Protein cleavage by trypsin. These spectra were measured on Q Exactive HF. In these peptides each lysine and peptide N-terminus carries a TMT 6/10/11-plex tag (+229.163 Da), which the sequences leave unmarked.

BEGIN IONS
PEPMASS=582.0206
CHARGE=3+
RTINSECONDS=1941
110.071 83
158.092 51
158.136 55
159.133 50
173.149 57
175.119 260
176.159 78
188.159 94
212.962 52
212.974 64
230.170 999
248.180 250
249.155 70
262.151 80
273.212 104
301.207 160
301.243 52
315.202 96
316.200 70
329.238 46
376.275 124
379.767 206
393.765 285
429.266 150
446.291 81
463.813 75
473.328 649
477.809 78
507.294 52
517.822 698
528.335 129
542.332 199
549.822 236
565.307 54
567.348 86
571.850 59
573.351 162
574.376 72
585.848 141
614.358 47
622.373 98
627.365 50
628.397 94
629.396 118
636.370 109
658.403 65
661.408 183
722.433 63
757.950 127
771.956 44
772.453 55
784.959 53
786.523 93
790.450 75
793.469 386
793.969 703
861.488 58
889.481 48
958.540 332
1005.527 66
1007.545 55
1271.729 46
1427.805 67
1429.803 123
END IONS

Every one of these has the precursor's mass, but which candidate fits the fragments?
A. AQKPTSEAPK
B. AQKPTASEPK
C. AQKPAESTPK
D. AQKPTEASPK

Answer: C, AQKPAESTPK. Matched ions (b and y): 12 for A, 14 for B, 18 for C and 13 for D.

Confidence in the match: confident
What each peak is:
m/z 230.170: cleaved tag
m/z 273.212: a1+
m/z 301.207: b1+
m/z 376.275: y1+
m/z 393.765: b3++
m/z 429.266: b2+
m/z 473.328: y2+
m/z 477.809: b5++
m/z 542.332: b6++
m/z 574.376: y3+
m/z 585.848: b7++
m/z 627.365: b8-H2O++
m/z 636.370: b8++
m/z 658.403: y8++
m/z 661.408: y4+
m/z 722.433: y9++
m/z 786.523: b3+
m/z 790.450: y5+
m/z 861.488: y6+
m/z 958.540: y7+
m/z 1271.729: b8+